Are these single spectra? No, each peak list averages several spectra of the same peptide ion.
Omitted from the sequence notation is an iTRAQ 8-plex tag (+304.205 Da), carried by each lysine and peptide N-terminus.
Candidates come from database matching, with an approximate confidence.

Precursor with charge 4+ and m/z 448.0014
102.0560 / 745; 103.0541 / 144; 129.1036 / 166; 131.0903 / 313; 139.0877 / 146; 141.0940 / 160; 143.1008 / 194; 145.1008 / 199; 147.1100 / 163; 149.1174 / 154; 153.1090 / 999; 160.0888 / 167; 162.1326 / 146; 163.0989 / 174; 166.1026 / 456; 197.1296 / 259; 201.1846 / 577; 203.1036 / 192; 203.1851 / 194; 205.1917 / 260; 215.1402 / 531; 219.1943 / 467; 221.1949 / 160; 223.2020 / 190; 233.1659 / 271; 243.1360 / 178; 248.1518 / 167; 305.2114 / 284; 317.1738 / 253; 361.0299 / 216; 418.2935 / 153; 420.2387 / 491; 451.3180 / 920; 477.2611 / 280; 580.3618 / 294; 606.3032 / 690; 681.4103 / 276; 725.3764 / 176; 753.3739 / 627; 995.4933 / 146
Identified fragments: 451.3180 (y1), 580.3618 (y2), 681.4103 (y3), 420.2387 (b1), 477.2611 (b2), 606.3032 (b3), 753.3739 (b4), 995.4933 (b6), 725.3764 (a4), 102.0560 (imm(E)), 305.2114 (whole tag)
Match: N[+0.9840]GEFIEITEK [0.99]
Modifications: deamidation on N1
Theoretical neutral mass: 1787.9767 Da
Intensity explained: 39%
Bond coverage: 8 of 9
Protein's organism: Escherichia coli
Residues the ladder does not order: I5-E6

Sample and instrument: Sample from Escherichia coli. The data were collected using HCD fragmentation.